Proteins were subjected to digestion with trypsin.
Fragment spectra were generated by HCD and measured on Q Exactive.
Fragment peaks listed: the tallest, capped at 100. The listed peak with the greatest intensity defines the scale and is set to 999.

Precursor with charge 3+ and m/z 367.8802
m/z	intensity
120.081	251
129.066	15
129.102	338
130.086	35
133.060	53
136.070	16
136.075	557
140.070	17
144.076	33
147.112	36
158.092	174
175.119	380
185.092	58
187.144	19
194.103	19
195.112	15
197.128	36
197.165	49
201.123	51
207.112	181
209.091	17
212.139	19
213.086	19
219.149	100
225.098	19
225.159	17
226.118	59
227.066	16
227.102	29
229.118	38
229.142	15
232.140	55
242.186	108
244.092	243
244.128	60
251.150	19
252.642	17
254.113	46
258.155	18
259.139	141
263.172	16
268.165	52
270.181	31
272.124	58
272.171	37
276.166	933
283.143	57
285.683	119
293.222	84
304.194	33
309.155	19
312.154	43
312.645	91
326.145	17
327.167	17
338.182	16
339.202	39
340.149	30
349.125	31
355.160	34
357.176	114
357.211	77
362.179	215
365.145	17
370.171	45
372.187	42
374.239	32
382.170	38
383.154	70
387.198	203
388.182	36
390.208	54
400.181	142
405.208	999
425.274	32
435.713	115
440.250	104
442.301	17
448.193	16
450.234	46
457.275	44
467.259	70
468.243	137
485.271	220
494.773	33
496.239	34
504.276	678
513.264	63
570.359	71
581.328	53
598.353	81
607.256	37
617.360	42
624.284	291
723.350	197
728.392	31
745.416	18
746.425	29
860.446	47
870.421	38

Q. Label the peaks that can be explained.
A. 158.092 y1-NH3, 175.119 y1, 194.103 y3-H2O^2+, 201.123 int. VE-CO, 225.159 b2-NH3, 229.118 int. VE, 242.186 b2, 244.092 int. DQ, 244.128 y4-NH3^2+, 252.642 y4^2+, 258.155 y2-H2O, 259.139 y2-NH3, 276.166 y2, 339.202 b3-H2O, 357.176 int. DQI, 357.211 b3, 372.187 int. KDQ, 387.198 y3-H2O, 388.182 y3-NH3, 405.208 y3, 457.275 a4, 467.259 b4-H2O, 468.243 b4-NH3, 485.271 b4, 494.773 y8^2+, 504.276 y4, 570.359 a5, 581.328 b5-NH3, 598.353 b5, 617.360 y5, 728.392 y6-NH3, 745.416 y6, 860.446 y7

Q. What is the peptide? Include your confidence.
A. LKDQIVETR [99%]

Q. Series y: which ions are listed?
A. y1, y2, y3, y4, y5, y6, y7 and y8.

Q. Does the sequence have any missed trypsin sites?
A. The count is 1, after K2.

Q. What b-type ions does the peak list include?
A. b2, b3, b4 and b5.

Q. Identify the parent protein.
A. 3-keto-steroid reductase ERG27 (ERG27, Q12452), residues 336 to 344.